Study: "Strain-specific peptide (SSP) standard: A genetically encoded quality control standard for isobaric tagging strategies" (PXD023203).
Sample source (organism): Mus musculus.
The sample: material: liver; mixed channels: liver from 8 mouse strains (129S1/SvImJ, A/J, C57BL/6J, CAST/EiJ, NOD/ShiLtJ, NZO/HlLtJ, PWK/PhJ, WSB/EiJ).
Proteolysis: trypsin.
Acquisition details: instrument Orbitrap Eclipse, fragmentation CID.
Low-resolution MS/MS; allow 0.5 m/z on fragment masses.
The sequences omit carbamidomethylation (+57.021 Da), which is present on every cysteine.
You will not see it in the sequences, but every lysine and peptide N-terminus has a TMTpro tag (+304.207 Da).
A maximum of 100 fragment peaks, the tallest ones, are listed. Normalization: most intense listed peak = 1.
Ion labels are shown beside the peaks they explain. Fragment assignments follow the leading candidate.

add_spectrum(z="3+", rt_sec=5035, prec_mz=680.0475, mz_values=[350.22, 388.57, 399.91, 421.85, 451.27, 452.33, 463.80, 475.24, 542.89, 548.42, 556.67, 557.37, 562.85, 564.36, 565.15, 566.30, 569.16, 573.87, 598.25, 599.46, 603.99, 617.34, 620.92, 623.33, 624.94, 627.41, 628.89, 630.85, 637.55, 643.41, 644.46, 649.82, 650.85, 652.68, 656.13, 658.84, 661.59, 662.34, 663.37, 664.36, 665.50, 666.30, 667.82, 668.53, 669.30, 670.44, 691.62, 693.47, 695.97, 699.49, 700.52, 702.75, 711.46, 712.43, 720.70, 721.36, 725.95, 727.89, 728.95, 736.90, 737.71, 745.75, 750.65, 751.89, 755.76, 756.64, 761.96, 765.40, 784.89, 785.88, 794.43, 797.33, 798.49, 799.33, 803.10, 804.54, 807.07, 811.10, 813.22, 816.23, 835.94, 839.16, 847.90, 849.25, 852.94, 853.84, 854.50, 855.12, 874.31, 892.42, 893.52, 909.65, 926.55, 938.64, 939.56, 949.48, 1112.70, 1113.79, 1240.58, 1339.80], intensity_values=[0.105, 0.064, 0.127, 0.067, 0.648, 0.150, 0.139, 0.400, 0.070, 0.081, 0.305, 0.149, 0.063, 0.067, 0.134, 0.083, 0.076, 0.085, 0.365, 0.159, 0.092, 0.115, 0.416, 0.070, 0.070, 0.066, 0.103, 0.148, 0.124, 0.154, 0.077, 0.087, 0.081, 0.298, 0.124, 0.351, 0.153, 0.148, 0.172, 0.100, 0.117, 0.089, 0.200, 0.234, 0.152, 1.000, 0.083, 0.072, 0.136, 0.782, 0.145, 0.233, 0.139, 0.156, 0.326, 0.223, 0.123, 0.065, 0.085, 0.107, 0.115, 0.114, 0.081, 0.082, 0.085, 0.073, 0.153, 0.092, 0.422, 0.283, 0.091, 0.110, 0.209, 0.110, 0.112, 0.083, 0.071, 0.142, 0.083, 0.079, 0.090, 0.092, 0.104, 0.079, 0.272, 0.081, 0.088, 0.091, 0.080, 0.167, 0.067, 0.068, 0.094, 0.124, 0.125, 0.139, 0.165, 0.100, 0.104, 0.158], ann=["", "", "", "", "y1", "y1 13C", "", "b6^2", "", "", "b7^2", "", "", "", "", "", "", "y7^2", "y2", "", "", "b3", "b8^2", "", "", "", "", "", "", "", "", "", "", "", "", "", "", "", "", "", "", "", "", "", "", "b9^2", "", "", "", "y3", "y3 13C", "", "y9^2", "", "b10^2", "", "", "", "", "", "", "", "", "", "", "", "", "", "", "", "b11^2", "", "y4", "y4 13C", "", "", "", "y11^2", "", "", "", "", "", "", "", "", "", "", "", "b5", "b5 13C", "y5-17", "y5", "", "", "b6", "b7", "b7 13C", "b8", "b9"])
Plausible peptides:
1. LQAFQGYQVTM(+15.99)K 0.99
Mods: oxidation on M11; Formula: C80[13C]14H150N18[15N]4O25S; Calculated mass: 2037.1214 Da; Share of listed intensity explained: 42%; Bonds covered: 9 of 11; Organism: Mus musculus